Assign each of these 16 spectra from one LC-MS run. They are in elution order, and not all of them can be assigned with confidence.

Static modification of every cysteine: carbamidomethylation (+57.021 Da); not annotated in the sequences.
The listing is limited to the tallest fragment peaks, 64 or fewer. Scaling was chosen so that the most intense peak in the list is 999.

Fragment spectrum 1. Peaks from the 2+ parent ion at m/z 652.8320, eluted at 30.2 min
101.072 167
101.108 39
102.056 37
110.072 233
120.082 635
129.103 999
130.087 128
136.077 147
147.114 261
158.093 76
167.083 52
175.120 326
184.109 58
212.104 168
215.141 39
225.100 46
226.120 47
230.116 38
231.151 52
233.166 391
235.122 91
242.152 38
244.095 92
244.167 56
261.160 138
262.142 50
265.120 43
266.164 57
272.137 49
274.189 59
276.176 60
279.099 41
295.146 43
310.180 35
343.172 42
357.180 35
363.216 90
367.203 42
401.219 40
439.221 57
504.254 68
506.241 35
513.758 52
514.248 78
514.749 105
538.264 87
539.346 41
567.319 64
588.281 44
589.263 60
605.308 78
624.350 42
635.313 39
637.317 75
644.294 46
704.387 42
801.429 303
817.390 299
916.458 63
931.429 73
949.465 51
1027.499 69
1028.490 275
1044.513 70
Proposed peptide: KFPNPDTHGYK as its M+1 isotope
Probability correct: 99%
Other possibilities: none
Annotation: [(129.103, "y1-18"), (120.082, "immonium F"), (817.390, "y7"), (1028.490, "y9"), (147.114, "y1"), (110.072, "immonium H"), (136.077, "immonium Y"), (130.087, "y1-17"), (514.749, "y9(2+)"), (605.308, "y5"), (931.429, "y8"), (504.254, "y4"), (276.176, "b2"), (588.281, "y10(2+)"), (367.203, "y3"), (101.108, "a1"), (310.180, "y2"), (506.241, "y9-17(2+)")]

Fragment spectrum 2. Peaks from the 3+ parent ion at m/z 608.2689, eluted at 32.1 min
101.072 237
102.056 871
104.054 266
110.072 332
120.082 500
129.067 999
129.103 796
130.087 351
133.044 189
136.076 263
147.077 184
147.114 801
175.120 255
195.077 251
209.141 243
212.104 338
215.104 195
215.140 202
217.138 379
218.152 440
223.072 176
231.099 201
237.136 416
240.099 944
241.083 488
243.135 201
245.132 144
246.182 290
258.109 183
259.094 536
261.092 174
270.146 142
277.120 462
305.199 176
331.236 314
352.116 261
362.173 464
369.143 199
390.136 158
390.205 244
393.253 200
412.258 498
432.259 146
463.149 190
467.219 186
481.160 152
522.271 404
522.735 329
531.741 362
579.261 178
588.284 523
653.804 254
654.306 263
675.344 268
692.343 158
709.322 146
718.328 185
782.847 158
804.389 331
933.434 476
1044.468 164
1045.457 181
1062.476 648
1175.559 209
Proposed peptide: EQEEMIEEENEREK as its M+1 isotope
Probability correct: 99%
Other possibilities: none
Annotation: [(240.099, "b2-18"), (102.056, "a1"), (147.114, "y1"), (129.103, "y1-18"), (1062.476, "y8"), (259.094, "internal EE"), (588.284, "y9(2+)"), (241.083, "b2-17"), (933.434, "y7"), (217.138, "internal MI-28"), (531.741, "y8(2+)"), (130.087, "y1-17"), (804.389, "y6"), (522.735, "y8-18(2+)"), (675.344, "y5"), (104.054, "immonium M"), (654.306, "y10(2+) 13C"), (653.804, "y10(2+)"), (101.072, "immonium Q"), (1175.559, "y9"), (215.140, "internal IE-28"), (243.135, "internal IE"), (231.099, "internal EE-28"), (369.143, "b3-18"), (467.219, "y7(2+)"), (718.328, "y11(2+)"), (258.109, "b2"), (1045.457, "y8-17"), (261.092, "internal EM"), (1044.468, "y8-18"), (390.136, "internal EEM"), (782.847, "y12(2+)"), (432.259, "y3"), (709.322, "y11-18(2+)"), (245.132, "internal MI")]

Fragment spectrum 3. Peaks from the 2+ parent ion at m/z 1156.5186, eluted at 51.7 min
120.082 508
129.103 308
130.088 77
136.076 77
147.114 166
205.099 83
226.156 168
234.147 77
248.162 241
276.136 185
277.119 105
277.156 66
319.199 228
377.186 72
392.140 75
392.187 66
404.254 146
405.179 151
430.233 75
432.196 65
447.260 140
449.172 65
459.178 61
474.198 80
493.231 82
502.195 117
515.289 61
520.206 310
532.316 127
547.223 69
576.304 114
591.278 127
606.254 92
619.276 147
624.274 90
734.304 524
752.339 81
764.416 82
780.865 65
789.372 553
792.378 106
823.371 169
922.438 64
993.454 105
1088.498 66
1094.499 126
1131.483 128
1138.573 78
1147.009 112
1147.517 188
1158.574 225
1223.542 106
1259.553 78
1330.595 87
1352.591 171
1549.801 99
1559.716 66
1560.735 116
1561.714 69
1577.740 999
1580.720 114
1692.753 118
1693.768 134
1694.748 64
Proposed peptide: AGFEDVDPKEETSNSEEQATK as its M+1 isotope
Probability correct: 99%
Other possibilities: none
Annotation: [(1577.740, "y14"), (789.372, "y14(2+)"), (734.304, "b7"), (120.082, "immonium F"), (520.206, "b5"), (129.103, "y1-18"), (248.162, "y2"), (319.199, "y3"), (1147.517, "precursor-17(2+)"), (276.136, "b3"), (1352.591, "y12"), (226.156, "internal PK"), (147.114, "y1"), (405.179, "b4"), (619.276, "b6"), (447.260, "y4"), (1693.768, "y15 13C"), (591.278, "a6"), (1094.499, "y10"), (1692.753, "y15"), (502.195, "b5-18"), (576.304, "y5"), (1147.009, "precursor-18(2+)"), (792.378, "y7"), (1223.542, "y11"), (993.454, "y9"), (277.119, "internal FE"), (205.099, "internal GF"), (130.088, "y1-17"), (430.233, "y4-17"), (377.186, "a4"), (1088.498, "b10"), (1559.716, "y14-18"), (449.172, "internal GFED"), (780.865, "y14-17(2+)"), (459.178, "internal EDVD")]

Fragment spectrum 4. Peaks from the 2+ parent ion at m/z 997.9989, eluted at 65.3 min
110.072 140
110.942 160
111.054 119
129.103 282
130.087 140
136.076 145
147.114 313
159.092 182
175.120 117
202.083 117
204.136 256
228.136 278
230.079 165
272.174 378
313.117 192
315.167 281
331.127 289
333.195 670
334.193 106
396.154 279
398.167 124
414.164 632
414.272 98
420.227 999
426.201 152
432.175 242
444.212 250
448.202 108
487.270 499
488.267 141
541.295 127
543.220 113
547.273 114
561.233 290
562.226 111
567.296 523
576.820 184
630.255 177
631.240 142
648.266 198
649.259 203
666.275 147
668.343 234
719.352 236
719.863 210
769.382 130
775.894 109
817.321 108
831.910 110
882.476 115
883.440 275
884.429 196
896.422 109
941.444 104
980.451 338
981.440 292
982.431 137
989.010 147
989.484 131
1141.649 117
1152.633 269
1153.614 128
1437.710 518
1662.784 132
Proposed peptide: INSELPEHLREEVDEGK as its M+1 isotope
Probability correct: 95%
Other possibilities: none
Annotation: [(1437.710, "y12"), (147.114, "y1"), (331.127, "internal NSE"), (129.103, "y1-18"), (315.167, "b3"), (228.136, "b2"), (204.136, "y2"), (444.212, "b4"), (719.352, "y12(2+)"), (313.117, "internal NSE-18"), (426.201, "b4-18"), (130.087, "y1-17"), (110.072, "immonium H"), (1662.784, "y14-17"), (547.273, "y5"), (831.910, "y14-17(2+)"), (775.894, "y13(2+)"), (448.202, "y4")]

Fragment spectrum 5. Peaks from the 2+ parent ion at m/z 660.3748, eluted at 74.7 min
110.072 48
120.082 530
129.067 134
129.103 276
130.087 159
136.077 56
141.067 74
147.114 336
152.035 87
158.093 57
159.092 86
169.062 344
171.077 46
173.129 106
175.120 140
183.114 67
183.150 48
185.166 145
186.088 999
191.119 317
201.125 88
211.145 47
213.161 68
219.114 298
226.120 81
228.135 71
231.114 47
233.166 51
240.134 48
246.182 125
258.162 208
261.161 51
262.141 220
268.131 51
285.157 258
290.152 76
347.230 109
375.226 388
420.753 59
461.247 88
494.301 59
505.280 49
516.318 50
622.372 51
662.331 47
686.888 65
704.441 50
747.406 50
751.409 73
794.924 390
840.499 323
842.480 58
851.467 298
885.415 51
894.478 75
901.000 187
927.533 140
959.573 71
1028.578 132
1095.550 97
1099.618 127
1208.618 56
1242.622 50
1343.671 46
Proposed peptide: AFATSPQVLVER as its M+2 isotope
Probability correct: 90%
Other possibilities: none
Annotation: [(120.082, "immonium F"), (840.499, "y7"), (191.119, "a2"), (219.114, "b2"), (175.120, "y1"), (927.533, "y8"), (1028.578, "y9"), (1099.618, "y10"), (290.152, "b3"), (420.753, "y7(2+)"), (158.093, "y1-17"), (516.318, "y4")]

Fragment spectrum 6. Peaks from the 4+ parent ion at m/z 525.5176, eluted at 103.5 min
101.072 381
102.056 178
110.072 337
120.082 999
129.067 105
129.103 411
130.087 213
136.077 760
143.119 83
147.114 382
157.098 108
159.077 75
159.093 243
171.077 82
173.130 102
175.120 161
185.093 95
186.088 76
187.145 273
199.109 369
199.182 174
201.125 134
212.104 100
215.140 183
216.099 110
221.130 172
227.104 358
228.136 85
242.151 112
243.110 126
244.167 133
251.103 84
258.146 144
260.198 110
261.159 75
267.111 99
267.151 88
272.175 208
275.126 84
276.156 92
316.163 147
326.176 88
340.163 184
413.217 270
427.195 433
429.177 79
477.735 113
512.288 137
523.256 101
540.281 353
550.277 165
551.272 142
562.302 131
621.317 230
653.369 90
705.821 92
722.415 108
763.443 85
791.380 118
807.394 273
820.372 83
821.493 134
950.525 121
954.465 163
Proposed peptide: SPNQLLQNTFFWAHHEK as its M+2 isotope
Probability correct: 98%
Other possibilities: none
Annotation: [(120.082, "immonium F"), (427.195, "b4"), (129.103, "y1-18"), (147.114, "y1"), (101.072, "immonium Q"), (540.281, "b5"), (110.072, "immonium H"), (807.394, "y6"), (413.217, "y3"), (159.093, "immonium W"), (621.317, "y5"), (130.087, "y1-17"), (340.163, "internal PNQ"), (102.056, "immonium E"), (550.277, "y4"), (954.465, "y7"), (258.146, "y2-18"), (551.272, "y8(2+)"), (512.288, "a5"), (243.110, "internal NQ"), (477.735, "y7(2+)"), (242.151, "internal QL"), (216.099, "internal NT"), (157.098, "a2"), (523.256, "b5-17"), (212.104, "internal PN"), (267.111, "internal HE"), (185.093, "b2"), (276.156, "y2"), (653.369, "b6"), (275.126, "internal HH")]

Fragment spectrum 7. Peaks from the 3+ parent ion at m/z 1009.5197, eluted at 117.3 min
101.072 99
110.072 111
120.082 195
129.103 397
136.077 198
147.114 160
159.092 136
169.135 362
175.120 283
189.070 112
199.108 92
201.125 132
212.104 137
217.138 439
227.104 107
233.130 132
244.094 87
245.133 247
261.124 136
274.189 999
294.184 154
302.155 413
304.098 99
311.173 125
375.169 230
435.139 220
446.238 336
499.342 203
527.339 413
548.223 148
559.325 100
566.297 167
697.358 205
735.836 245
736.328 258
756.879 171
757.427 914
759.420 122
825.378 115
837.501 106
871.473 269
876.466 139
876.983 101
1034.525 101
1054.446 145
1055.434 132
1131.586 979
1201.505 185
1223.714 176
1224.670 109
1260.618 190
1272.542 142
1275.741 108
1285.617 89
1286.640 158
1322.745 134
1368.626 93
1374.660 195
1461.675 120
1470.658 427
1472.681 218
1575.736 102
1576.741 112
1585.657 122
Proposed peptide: KVWLPNVGTLDVQN[+0.9840]SNEPYNPTIGDVR
Probability correct: 35%
Other possibilities: KVWLPNVGTLDVQNSNEPYNPTIGDVR as its M+1 isotope - 35%; KVWLPNVGTLDVQ[+0.9840]NSNEPYNPTIGDVR - 10%; KVWLPNVGTLDVQNSN[+0.9840]EPYNPTIGDVR - 5%
Annotation, assuming the first: [(274.189, "y2"), (1131.586, "y10"), (757.427, "y7"), (527.339, "b4"), (446.238, "y4"), (175.120, "y1"), (871.473, "y8"), (375.169, "internal PYN"), (499.342, "a4"), (136.077, "immonium Y"), (1374.660, "y12"), (1260.618, "y11"), (566.297, "y10(2+)"), (212.104, "internal PN"), (159.092, "immonium W"), (261.124, "internal PY"), (1322.745, "b12"), (233.130, "internal PY-28"), (311.173, "internal PNV"), (1576.741, "y14"), (227.104, "internal EP"), (837.501, "b7"), (1034.525, "y9"), (559.325, "y5"), (101.072, "immonium Q"), (199.108, "internal PT"), (244.094, "internal QN[+0.9840]")]

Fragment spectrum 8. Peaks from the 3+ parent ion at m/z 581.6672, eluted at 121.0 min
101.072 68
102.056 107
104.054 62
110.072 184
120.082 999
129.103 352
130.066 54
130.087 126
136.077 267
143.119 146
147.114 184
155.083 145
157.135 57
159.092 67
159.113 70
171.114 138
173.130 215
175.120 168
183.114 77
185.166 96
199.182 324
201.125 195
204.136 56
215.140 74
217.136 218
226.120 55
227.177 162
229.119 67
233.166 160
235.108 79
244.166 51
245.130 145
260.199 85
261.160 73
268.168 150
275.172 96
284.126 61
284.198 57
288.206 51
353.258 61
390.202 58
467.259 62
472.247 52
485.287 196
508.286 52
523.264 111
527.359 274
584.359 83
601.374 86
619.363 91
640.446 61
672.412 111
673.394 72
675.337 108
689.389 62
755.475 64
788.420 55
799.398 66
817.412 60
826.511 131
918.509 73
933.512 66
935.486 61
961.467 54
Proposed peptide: IDKDPFTVADIPGIIK as its M+1 isotope
Probability correct: 99%
Other possibilities: none
Annotation: [(120.082, "immonium F"), (129.103, "y1-18"), (527.359, "y5"), (201.125, "a2"), (147.114, "y1"), (268.168, "internal IPG"), (826.511, "y8"), (130.087, "y1-17"), (260.199, "y2"), (229.119, "b2"), (799.398, "b7-18"), (755.475, "y7"), (640.446, "y6"), (817.412, "b7"), (284.198, "internal GII"), (472.247, "b4")]

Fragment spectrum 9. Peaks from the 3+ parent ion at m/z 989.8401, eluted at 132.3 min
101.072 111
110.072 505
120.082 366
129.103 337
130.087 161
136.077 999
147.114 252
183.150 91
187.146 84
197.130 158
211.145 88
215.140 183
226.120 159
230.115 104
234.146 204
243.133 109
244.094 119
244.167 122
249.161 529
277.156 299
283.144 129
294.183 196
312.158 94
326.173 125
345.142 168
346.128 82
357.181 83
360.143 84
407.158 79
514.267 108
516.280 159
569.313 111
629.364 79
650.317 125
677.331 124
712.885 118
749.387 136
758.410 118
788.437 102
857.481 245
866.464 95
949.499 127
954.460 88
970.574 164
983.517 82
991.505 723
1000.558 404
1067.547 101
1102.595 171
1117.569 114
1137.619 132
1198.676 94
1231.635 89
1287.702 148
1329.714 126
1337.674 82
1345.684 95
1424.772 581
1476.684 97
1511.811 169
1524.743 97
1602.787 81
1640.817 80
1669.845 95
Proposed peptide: YLTQDLVNNHVGNDFVHPIIYGYFK as its M+1 isotope
Probability correct: 85%
Other possibilities: none
Annotation: [(136.077, "immonium Y"), (249.161, "a2"), (110.072, "immonium H"), (1000.558, "y8"), (120.082, "immonium F"), (129.103, "y1-18"), (277.156, "b2"), (147.114, "y1"), (294.183, "y2"), (215.140, "internal LT"), (345.142, "internal TQD"), (130.087, "y1-17"), (197.130, "internal LT-18"), (1137.619, "y9"), (677.331, "y5"), (244.094, "internal QD"), (569.313, "y9(2+)"), (101.072, "immonium Q"), (514.267, "y4"), (230.115, "internal TQ"), (1067.547, "y18(2+)"), (1669.845, "y14"), (1345.684, "y23(2+)"), (183.150, "internal PI-28"), (211.145, "internal PI"), (187.146, "internal LT-28"), (357.181, "internal QDL"), (1337.674, "b12-17"), (983.517, "y8-17")]

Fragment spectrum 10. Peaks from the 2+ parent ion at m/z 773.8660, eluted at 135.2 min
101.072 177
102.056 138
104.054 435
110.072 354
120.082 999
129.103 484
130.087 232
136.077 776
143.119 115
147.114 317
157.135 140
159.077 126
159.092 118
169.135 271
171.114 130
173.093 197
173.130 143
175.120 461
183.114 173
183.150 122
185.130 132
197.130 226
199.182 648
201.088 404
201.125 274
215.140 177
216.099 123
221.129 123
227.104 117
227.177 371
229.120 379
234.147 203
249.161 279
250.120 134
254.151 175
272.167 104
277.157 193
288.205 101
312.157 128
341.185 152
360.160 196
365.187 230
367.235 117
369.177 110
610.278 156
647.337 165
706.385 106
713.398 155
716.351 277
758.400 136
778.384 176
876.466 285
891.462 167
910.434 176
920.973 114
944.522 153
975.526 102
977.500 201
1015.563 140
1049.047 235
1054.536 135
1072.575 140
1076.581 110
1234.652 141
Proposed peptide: LDMMYLMANDLSK as its M+2 isotope
Probability correct: 99%
Other possibilities: none
Annotation: [(136.077, "immonium Y"), (129.103, "y1-18"), (104.054, "immonium M"), (229.120, "b2"), (147.114, "y1"), (201.125, "a2"), (130.087, "y1-17"), (234.147, "y2"), (360.160, "b3"), (778.384, "y7"), (891.462, "y8"), (647.337, "y6"), (1054.536, "y9")]

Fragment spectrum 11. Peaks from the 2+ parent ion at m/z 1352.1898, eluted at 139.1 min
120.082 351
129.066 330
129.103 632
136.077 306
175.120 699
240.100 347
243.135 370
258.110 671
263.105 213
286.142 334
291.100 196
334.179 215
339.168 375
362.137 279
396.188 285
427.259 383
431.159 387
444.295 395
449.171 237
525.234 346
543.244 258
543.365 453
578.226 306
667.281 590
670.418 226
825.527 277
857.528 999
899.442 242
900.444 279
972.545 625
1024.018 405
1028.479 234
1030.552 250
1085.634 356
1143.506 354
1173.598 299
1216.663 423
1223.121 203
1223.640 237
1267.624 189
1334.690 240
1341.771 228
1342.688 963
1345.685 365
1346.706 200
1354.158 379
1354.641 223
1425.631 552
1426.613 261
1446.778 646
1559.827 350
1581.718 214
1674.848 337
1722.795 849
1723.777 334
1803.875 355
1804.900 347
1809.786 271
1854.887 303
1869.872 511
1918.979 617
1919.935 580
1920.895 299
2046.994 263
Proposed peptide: EQVGELKDEDITEMLDTNVVGVIR as its M+1 isotope
Probability correct: 99%
Other possibilities: none
Annotation: [(857.528, "y8"), (1342.688, "precursor-18(2+)"), (175.120, "y1"), (258.110, "b2"), (1446.778, "y13"), (972.545, "y9"), (1918.979, "y17"), (543.365, "y5"), (1216.663, "y11"), (1024.018, "y18(2+)"), (444.295, "y4"), (427.259, "y4-17"), (339.168, "b3-18"), (243.135, "internal EL"), (1085.634, "y10"), (1143.506, "b10"), (1559.827, "y14"), (240.100, "b2-18"), (525.234, "b5-18"), (1674.848, "y15"), (286.142, "internal VGE"), (1173.598, "y21(2+)"), (396.188, "b4-18"), (900.444, "b8 13C"), (362.137, "internal TEM"), (543.244, "b5"), (899.442, "b8"), (1028.479, "b9"), (1223.121, "y22(2+)")]

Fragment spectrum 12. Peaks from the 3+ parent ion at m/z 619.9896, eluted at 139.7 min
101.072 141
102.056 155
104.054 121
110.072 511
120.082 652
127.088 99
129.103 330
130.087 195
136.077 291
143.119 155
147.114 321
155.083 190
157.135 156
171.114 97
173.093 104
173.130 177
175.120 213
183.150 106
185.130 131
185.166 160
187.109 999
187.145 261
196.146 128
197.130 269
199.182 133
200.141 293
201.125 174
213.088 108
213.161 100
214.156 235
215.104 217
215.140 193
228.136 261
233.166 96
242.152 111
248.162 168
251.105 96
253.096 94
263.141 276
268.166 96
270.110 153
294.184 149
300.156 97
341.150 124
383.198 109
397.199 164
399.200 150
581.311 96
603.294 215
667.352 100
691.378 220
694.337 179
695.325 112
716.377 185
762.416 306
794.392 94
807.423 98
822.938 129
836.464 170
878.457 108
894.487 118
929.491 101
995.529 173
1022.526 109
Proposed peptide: DVETALADLNVIGFHDK as its M+1 isotope
Probability correct: 90%
Other possibilities: none
Annotation: [(187.109, "a2"), (120.082, "immonium F"), (110.072, "immonium H"), (129.103, "y1-18"), (147.114, "y1"), (215.104, "b2"), (603.294, "y5"), (130.087, "y1-17"), (716.377, "y6"), (102.056, "immonium E"), (399.200, "y3"), (929.491, "y8"), (300.156, "internal LAD"), (581.311, "y16(3+)")]

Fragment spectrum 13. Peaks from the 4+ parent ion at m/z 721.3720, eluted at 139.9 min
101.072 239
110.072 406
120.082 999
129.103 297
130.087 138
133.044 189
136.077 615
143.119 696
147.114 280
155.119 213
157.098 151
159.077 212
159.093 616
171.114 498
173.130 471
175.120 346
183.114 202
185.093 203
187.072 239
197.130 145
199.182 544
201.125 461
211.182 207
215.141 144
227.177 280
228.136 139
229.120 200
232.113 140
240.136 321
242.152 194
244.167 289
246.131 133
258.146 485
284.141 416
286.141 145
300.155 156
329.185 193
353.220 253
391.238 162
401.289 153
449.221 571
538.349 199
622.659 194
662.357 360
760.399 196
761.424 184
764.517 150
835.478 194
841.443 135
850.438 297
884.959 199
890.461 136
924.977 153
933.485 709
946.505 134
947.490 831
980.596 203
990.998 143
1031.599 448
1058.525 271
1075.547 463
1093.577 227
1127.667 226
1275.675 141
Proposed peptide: ILTGSCVGLDPSTDNSHFTDLLHLIR as its M+1 isotope
Probability correct: 90%
Other possibilities: none
Annotation: [(120.082, "immonium F"), (933.485, "y16(2+)"), (199.182, "a2"), (110.072, "immonium H"), (175.120, "y1"), (227.177, "b2"), (1127.667, "y9"), (980.596, "y8"), (538.349, "y4"), (884.959, "y15(2+)"), (622.659, "y16(3+)"), (133.044, "immonium C(cam)"), (924.977, "y16-17(2+)"), (401.289, "y3"), (764.517, "y6"), (286.141, "internal GLD"), (990.998, "y17(2+)"), (841.443, "y14(2+)")]

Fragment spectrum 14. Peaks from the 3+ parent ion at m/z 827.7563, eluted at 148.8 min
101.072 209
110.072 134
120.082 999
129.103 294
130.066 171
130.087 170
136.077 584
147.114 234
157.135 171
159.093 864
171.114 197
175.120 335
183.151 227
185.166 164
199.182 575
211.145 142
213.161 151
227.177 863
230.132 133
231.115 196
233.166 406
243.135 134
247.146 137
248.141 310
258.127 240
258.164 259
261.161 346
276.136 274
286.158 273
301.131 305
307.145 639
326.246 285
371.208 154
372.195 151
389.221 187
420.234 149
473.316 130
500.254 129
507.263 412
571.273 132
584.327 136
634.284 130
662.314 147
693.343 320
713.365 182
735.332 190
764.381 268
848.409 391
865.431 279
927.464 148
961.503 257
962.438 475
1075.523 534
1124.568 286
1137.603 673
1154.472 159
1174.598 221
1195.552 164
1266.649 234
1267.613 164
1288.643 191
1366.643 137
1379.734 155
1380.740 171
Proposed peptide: LLVFLDEPTSGLDSQTAWSICK as its M+1 isotope
Probability correct: 99%
Other possibilities: none
Annotation: [(120.082, "immonium F"), (159.093, "immonium W"), (227.177, "b2"), (307.145, "y2"), (199.182, "a2"), (507.263, "y4"), (848.409, "y7-17"), (693.343, "y5"), (129.103, "y1-18"), (326.246, "b3"), (865.431, "y7"), (764.381, "y6"), (147.114, "y1"), (101.072, "immonium Q"), (130.087, "y1-17"), (1195.552, "y10"), (420.234, "y3"), (571.273, "internal PTSGLD"), (473.316, "b4")]

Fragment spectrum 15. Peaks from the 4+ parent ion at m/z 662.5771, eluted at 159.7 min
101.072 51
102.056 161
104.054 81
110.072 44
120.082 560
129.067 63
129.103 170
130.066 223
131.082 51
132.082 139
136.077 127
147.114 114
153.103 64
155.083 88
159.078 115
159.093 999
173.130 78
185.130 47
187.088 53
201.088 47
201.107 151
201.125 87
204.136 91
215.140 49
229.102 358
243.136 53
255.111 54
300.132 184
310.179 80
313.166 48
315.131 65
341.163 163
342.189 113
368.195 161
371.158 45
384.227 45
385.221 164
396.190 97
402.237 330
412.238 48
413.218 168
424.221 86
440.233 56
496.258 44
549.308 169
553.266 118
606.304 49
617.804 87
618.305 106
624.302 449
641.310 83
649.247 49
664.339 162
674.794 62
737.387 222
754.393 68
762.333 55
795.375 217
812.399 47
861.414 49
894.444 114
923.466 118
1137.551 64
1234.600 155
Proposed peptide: TGTEMEIVKEESFLEWLAENYK as its M+1 isotope
Probability correct: 99%
Other possibilities: none
Annotation: [(159.093, "immonium W"), (120.082, "immonium F"), (624.302, "y5"), (737.387, "y6"), (129.103, "y1-18"), (102.056, "immonium E"), (136.077, "immonium Y"), (553.266, "y4"), (923.466, "y7"), (159.078, "b2"), (147.114, "y1"), (424.221, "y3"), (104.054, "immonium M"), (310.179, "y2"), (315.131, "internal AEN"), (762.333, "b7"), (131.082, "a2"), (861.414, "b8"), (649.247, "b6"), (371.158, "b4-18")]

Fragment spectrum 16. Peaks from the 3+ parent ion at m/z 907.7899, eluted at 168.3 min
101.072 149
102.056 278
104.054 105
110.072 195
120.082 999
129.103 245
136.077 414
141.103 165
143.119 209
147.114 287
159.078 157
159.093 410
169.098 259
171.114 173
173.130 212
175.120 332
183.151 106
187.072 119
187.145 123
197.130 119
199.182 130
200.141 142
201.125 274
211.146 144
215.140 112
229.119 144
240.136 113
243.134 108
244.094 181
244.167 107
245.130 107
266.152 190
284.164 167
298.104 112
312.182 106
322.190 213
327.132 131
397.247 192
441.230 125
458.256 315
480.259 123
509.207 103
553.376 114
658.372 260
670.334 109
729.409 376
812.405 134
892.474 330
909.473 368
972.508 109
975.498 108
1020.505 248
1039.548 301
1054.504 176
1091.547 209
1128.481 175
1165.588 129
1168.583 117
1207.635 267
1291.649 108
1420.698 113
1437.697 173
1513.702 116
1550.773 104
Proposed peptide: GLLTVMNHMSVVDDPAFYASLPWR as its M+2 isotope
Probability correct: 85%
Other possibilities: none
Annotation: [(120.082, "immonium F"), (136.077, "immonium Y"), (159.093, "immonium W"), (729.409, "b7"), (175.120, "y1"), (892.474, "y7"), (458.256, "y3"), (1039.548, "y8"), (201.125, "internal TV"), (1207.635, "y10"), (658.372, "y5"), (169.098, "internal PA"), (173.130, "internal TV-28"), (143.119, "a2"), (110.072, "immonium H"), (171.114, "b2"), (1437.697, "y12"), (141.103, "internal PA-28"), (159.078, "internal AS"), (211.146, "internal LP"), (1165.588, "b11-18"), (441.230, "y3-17"), (187.145, "internal LT-28"), (197.130, "internal LT-18"), (215.140, "internal LT"), (183.151, "internal LP-28"), (104.054, "immonium M")]

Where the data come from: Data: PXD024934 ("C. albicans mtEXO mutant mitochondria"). Organism(s): Candida albicans. Conditions of this sample: material: isolated mitochondria; extract: FASP trypsin digest. Digest: trypsin. Note that the data were acquired on LTQ Orbitrap Elite with HCD fragmentation.